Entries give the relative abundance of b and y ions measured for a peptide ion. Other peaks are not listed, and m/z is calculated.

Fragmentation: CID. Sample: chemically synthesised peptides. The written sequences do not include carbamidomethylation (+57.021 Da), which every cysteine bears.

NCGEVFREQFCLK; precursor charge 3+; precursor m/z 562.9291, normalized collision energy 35
260.197 1 y2
275.081 10 b2
284.152 1 y4^2+
332.102 1 b3
348.181 1 y5^2+
420.228 1 y3
432.195 1 b7^2+
461.145 2 b4
490.753 4 y7^2+
496.716 1 b8^2+
564.287 1 y8^2+
567.296 1 y4
613.821 12 y9^2+
634.280 1 b10^2+
678.342 5 y10^2+
695.354 1 y5
706.853 100 y11^2+
707.282 100 b6
714.295 1 b11^2+
770.837 1 b12^2+
786.869 7 y12^2+
824.397 1 y6
863.383 1 b7
980.498 1 y7
992.425 1 b8
1120.484 1 b9
1127.567 1 y8
1267.552 1 b10
1355.678 1 y10

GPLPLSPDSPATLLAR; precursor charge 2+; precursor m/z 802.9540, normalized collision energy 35
246.156 1 y2
268.166 1 b3
359.240 1 y3
365.218 1 b4
414.751 1 y8^2+
472.264 1 y9^2+
472.324 1 y4
478.302 3 b5
520.790 1 y10^2+
564.306 5 y11^2+
565.334 9 b6
573.372 1 y5
644.409 1 y6
662.387 1 b7
669.375 100 y13^2+
725.917 8 y14^2+
741.462 4 y7
774.443 6 y15^2+
777.414 3 b8
828.494 8 y8
864.446 1 b9
943.521 1 y9
961.499 1 b10
1032.536 1 b11
1040.573 52 y10
1127.605 19 y11
1133.584 1 b12
1240.690 3 y12
1246.668 1 b13
1337.742 10 y13
1359.752 1 b14
1430.789 1 b15
1450.826 1 y14

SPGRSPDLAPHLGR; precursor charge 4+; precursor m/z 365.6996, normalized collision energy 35
116.574 1 y2^2+
161.433 1 y4^3+
173.116 1 y3^2+
175.119 1 y1
185.092 4 b2
199.611 1 b4^2+
217.463 1 y6^3+
232.140 2 y2
242.114 1 b3
243.127 1 b5^2+
255.157 1 y7^3+
290.172 14 y5^2+
293.500 1 y8^3+
325.690 3 y6^2+
325.851 3 y9^3+
349.167 4 b7^2+
354.861 1 y10^3+
372.525 1 b11^3+
382.232 12 y7^2+
398.215 3 b4
405.709 1 b8^2+
406.895 1 y11^3+
410.219 1 b12^3+
425.902 100 y12^3+
429.226 1 b13^3+
439.746 1 y8^2+
441.227 1 b9^2+
458.253 52 y13^3+
482.283 1 y4
485.247 1 b5
488.272 2 y9^2+
489.754 1 b10^2+
531.788 1 y10^2+
558.283 1 b11^2+
579.336 5 y5
582.299 1 b6
638.349 1 y12^2+
643.336 1 b13^2+
650.373 1 y6
697.326 2 b7
763.457 1 y7
810.410 1 b8
878.484 1 y8
881.448 1 b9

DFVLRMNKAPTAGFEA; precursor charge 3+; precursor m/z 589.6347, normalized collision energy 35
219.098 3 y2
263.103 9 b2
316.182 1 b5^2+
362.171 5 b3
366.166 1 y3
423.187 1 y4
438.723 1 b7^2+
446.232 1 y9^2+
475.255 2 b4
494.225 2 y5
502.771 3 b8^2+
503.254 3 y10^2+
538.289 7 b9^2+
568.774 3 y11^2+
595.272 1 y6
631.356 1 b5
637.340 3 b11^2+
646.824 2 y12^2+
672.858 4 b12^2+
692.325 5 y7
701.369 14 b13^2+
703.366 14 y13^2+
752.901 46 y14^2+
762.397 4 b6
763.362 4 y8
774.903 51 b14^2+
826.435 1 y15^2+
839.424 100 b15^2+
876.440 1 b7
891.457 1 y9
1004.535 1 b8
1005.500 1 y10
1075.572 1 b9
1136.541 1 y11
1172.625 1 b10

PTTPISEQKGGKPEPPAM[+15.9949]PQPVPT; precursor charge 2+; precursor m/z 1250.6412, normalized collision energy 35
397.208 1 b4
413.239 2 y4
510.292 2 b5
541.298 1 y5
597.324 1 b6
612.833 1 b12^2+
638.351 11 y6
661.359 1 b13^2+
702.863 1 y13^2+
726.367 3 b7
731.374 1 y14^2+
759.885 1 y15^2+
785.386 2 y7
822.933 1 b16^2+
854.425 5 b8
856.423 1 y8
858.452 1 b17^2+
887.961 2 y17^2+
931.969 1 b18^2+
952.483 1 y18^2+
953.476 1 y9
980.496 1 b19^2+
982.520 11 b9
995.999 5 y19^2+
1039.542 5 b10
1044.525 20 b20^2+
1050.529 50 y10
1052.541 1 y20^2+
1093.052 4 b21^2+
1096.563 10 b11
1101.067 15 y21^2+
1142.586 100 b22^2+
1151.591 7 y22^2+
1179.571 1 y11
1191.112 4 b23^2+
1202.115 3 y23^2+
1224.658 35 b12
1276.624 16 y12
1321.711 2 b13
1404.719 2 y13
1450.754 57 b14
1461.741 3 y14
1518.762 13 y15
1547.806 2 b15
1644.859 1 b16
1646.857 5 y16
1715.896 7 b17
1774.916 6 y17
1862.932 13 b18
1903.958 1 y18
1959.984 1 b19
1990.990 1 y19

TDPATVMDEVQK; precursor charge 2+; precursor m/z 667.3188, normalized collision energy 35
217.082 1 b2
275.171 1 y2
314.135 1 b3
374.240 1 y3
375.179 1 y6^2+
385.172 2 b4
424.713 1 y7^2+
475.237 1 y8^2+
486.219 4 b5
503.282 2 y4
559.282 100 y10^2+
585.288 8 b6
616.795 1 y11^2+
618.309 4 y5
716.328 3 b7
749.350 16 y6
831.355 2 b8
848.418 8 y7
949.466 7 y8
960.398 1 b9
1020.503 1 y9
1059.466 1 b10
1117.556 6 y10
1187.525 3 b11
1232.583 1 y11

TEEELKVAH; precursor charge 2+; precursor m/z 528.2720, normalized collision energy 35
156.077 25 y1
227.114 15 y2
231.098 49 b2
284.184 11 y5^2+
326.182 20 y3
348.706 2 y6^2+
360.140 13 b3
365.685 1 b6^2+
413.227 64 y7^2+
415.219 2 b7^2+
450.737 3 b8^2+
454.277 44 y4
477.748 15 y8^2+
489.183 23 b4
567.361 44 y5
602.267 15 b5
696.404 43 y6
730.362 5 b6
825.446 100 y7
829.430 14 b7
900.467 59 b8
954.489 2 y8